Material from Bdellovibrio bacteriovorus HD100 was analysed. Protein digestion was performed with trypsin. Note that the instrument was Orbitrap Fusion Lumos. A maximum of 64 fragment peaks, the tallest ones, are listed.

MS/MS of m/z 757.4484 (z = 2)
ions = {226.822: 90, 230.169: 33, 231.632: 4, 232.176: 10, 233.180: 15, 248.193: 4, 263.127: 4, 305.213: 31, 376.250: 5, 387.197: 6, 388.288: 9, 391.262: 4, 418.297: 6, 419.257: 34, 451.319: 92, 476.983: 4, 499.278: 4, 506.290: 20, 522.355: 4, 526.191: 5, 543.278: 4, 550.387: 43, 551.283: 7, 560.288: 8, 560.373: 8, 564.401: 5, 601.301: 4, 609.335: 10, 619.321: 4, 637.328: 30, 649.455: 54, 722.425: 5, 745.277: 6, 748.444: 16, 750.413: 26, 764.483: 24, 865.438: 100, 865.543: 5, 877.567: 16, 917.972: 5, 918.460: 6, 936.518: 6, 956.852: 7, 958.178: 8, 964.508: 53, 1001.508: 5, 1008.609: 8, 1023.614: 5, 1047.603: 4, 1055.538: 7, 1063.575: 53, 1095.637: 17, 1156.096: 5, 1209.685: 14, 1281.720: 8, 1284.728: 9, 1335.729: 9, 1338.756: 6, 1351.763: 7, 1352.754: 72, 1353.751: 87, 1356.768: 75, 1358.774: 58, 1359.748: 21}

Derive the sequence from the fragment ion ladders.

From precursor m/z 757.4484 and charge 2+, the neutral mass comes to 1512.882 Da.

Take water plus a proton (19.018) as the start and read the y series from the C-terminus:
y1 451.319: +432.301 = K(+304.21)
y2 550.387: +99.068 = V
y3 649.455: +99.068 = V
y4 764.483: +115.028 = D
y5 877.567: +113.084 = L/I
y6 1008.609: +131.042 = M
y7 1095.637: +87.028 = S
Last y -> MH+ (whole peptide): 418.25 = N with the terminal +304.21

In the b series, reading runs from the N-terminus and begins at a proton (1.007):
b1 419.257: +418.250 = N with the terminal +304.21
b2 506.290: +87.033 = S
b3 637.328: +131.038 = M
b4 750.413: +113.085 = L/I
b5 865.438: +115.025 = D
b6 964.508: +99.070 = V
b7 1063.575: +99.067 = V
The last b ion falls 432.30 short of MH+ minus water, which corresponds to K(+304.21)

Sequence matched: (tmtpro)-NSMLDVVK(tmtpro) (theoretical mass 1512.883 Da). Caveat: nothing in these steps tells L from I.

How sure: almost certain
Identified fragments: 305.213 [tag ion], 391.262 [a1], 419.257 [b1], 451.319 [y1], 506.290 [b2], 550.387 [y2], 609.335 [a3], 619.321 [b3-18], 637.328 [b3], 649.455 [y3], 748.444 [parent-18^2], 750.413 [b4], 764.483 [y4], 865.438 [b5], 877.567 [y5], 936.518 [a6], 964.508 [b6], 1008.609 [y6], 1063.575 [b7], 1095.637 [y7]